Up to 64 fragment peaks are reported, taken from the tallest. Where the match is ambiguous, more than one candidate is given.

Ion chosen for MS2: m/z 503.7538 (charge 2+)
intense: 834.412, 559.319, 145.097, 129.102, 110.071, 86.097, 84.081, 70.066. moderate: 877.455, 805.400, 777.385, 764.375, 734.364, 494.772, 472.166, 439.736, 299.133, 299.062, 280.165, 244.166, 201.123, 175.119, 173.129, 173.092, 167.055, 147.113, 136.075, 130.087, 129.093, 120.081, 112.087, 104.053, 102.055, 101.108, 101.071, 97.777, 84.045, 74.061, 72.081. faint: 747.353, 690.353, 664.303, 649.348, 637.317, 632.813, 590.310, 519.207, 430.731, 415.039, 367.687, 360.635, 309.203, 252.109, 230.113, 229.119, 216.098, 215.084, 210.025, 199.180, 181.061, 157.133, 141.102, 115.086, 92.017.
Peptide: TAGSMPLSSR
P(correct): 99%
Formula: C40H71N13O15S
Error: +1.7 ppm
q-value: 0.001
Residues whose order the peaks leave open: T1-A2, P6-S9
Peak assignments: 70.066: P immonium, 74.061: a1+, 86.097: L/I immonium, 104.053: M immonium, 112.087: R-NH3 immonium, 145.097: a2+, 173.092: b2+, 175.119: y1+, 216.098: AGS internal, 230.113: b3+, 280.165: y5++, 299.133: b4-H2O+, 559.319: y5+, 690.353: y6+, 777.385: y7+, 834.412: y8+

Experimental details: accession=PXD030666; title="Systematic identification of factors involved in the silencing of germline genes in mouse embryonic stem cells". The origin of the sample is Mus musculus. The study seeks factors that silence germline genes in mouse embryonic stem cells, using a genome-wide CRISPR knockout screen with a Dazl-GFP reporter. For proteomics, endogenous USP7 was immunoprecipitated from wild-type and Usp7-knockout embryonic stem cells in three independent experiments. The knockout cells serve as the negative control for identifying USP7 interactors. Sample conditions: material: embryonic stem cells; genotype: Usp7 knockout; treatment: anti-USP7 immunoprecipitation; extract: USP7 immunoprecipitate. The protease here was trypsin. Instrument: Q Exactive Plus.